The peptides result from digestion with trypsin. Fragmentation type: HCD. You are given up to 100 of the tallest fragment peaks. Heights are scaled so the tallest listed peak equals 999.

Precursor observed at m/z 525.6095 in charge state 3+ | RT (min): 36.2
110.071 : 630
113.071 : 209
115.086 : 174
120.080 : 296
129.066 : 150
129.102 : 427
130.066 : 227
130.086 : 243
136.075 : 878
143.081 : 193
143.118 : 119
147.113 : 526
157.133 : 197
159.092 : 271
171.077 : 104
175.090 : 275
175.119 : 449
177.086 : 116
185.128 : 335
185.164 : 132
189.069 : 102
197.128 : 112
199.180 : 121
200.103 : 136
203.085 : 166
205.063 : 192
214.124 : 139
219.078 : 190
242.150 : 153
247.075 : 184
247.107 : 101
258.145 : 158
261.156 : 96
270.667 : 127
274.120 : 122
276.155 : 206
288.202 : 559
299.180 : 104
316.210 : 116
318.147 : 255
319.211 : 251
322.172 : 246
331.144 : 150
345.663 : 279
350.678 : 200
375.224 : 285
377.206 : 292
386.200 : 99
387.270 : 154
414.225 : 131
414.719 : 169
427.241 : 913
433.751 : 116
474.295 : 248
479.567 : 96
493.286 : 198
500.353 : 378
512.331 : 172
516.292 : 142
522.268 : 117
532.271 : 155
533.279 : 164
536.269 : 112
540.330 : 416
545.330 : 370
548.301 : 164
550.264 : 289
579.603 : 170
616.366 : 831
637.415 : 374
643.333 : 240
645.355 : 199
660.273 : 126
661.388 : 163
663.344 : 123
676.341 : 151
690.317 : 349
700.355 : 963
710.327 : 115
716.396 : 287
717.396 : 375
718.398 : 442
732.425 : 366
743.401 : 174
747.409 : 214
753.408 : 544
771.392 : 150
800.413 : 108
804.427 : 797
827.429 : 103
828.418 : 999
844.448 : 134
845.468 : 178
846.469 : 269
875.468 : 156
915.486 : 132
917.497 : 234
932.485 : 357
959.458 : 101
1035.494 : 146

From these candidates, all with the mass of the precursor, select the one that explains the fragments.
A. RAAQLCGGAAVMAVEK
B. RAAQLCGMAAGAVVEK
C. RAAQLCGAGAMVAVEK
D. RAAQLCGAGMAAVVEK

(D)

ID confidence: secure
Peak assignments: 129.102 [y1-H2O+]; 130.066 [y2-NH3++]; 130.086 [y1-NH3+]; 147.113 [y1+]; 214.124 [b4++]; 242.150 [internal AAV]; 258.145 [y2-H2O+]; 270.667 [b5++]; 274.120 [internal LCG]; 276.155 [y2+]; 299.180 [b3+]; 322.172 [b6++]; 331.144 [internal AGMA]; 350.678 [b7++]; 375.224 [y3+]; 386.200 [b8++]; 427.241 [b4+]; 474.295 [y4+]; 512.331 [a5+]; 540.330 [b5+]; 545.330 [y5+]; 616.366 [y6+]; 643.333 [b6+]; 700.355 [b7+]; 743.401 [a8+]; 747.409 [y7+]; 771.392 [b8+]; 804.427 [y8+]; 828.418 [b9+]; 875.468 [y9+]; 932.485 [y10+]; 959.458 [b10+]; 1035.494 [y11+]